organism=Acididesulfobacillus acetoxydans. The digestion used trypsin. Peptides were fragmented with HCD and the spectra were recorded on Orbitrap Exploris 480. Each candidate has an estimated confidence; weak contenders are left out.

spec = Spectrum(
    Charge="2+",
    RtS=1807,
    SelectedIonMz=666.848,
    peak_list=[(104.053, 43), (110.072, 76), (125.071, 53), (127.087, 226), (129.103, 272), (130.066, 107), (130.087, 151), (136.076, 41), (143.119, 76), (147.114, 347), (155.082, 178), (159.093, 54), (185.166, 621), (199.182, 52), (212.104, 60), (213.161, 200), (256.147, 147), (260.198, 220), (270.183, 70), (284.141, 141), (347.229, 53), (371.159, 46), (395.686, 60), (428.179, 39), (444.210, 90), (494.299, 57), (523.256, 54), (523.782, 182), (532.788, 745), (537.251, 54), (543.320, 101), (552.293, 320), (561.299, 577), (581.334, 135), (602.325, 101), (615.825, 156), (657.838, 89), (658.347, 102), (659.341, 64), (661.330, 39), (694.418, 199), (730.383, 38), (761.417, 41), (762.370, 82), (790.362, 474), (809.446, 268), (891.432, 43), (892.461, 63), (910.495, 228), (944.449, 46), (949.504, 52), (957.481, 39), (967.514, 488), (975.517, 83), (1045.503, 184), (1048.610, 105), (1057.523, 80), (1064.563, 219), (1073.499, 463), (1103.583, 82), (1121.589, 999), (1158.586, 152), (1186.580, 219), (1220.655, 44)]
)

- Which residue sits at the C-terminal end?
  It is lysine (K).

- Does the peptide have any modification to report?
  No, none.

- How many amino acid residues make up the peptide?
  10 residues long.

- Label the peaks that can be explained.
  104.053 immonium M, 129.103 y1-H2O, 130.087 y1-NH3, 147.114 y1, 159.093 immonium W, 260.198 y2, 395.686 b6 2+, 444.210 b7 2+, 537.251 b8 2+, 602.325 y9 2+, 657.838 precursor-H2O 2+, 762.370 a6, 790.362 b6, 1045.503 a8, 1073.499 b8, 1158.586 a9, 1186.580 b9

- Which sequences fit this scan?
  ELREMMPWLK
Conf.: 98%
Probable second peptide in the scan: LVGPGTDLSFSIK/2 at m/z 667.38, with 213.161 b2, 270.183 b3, 347.229 y3, 494.299 y4, 581.334 y5, 694.418 y6, 809.446 y7, 910.495 y8, 967.514 y9, 1064.563 y10, 1121.589 y11, 1220.655 y12